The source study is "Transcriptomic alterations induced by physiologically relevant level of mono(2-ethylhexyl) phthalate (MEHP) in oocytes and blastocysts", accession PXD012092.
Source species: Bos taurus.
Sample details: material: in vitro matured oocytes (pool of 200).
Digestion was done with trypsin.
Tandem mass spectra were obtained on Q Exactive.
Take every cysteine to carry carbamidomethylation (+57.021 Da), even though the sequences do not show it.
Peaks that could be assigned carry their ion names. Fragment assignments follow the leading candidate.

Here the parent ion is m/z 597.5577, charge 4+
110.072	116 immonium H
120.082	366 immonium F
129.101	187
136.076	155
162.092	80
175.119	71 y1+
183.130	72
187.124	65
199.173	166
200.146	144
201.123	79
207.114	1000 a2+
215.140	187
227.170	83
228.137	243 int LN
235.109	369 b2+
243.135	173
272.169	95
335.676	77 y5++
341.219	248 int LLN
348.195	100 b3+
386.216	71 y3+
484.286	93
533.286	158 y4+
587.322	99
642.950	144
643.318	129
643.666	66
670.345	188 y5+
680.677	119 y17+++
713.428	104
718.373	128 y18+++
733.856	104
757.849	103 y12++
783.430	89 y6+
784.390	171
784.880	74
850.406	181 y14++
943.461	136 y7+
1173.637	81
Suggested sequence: SFLLNLGKDDNNLCLHFNPR, 99%
Mods: only the fixed ones; Chemical formula: C105H163N31O31S; Intensity explained: 60%; Bond coverage: 10 of 19; Observed mass: 2386.202 Da